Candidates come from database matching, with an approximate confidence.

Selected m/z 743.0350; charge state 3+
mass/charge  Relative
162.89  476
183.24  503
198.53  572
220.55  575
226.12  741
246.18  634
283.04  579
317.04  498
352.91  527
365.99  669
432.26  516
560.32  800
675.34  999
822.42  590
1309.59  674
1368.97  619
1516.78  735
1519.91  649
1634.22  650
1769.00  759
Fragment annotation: y2 at 246.18, y3 at 432.26, y4 at 560.32, y5 at 675.34, y6 at 822.42, y10 at 1309.59, b3-H2O at 226.12
Best match: ATAVELGYLTEEQFDQWVK
Reliability: very likely
PTMs: none | Theoretical neutral mass: 2226.0845 Da | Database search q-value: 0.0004 | Protein: Fumarate hydratase, mitochondrial (FH, A0A671VNF3) | Organism: Sparus aurata | Observed mass: 2226.083 Da | Residues whose order the peaks leave open: A1-L9, T10-Q13, V18-K19

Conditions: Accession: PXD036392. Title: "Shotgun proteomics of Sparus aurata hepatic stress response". Organism: Sparus aurata. Enzymatic digestion was performed using trypsin. For these measurements the instrument was Q Exactive.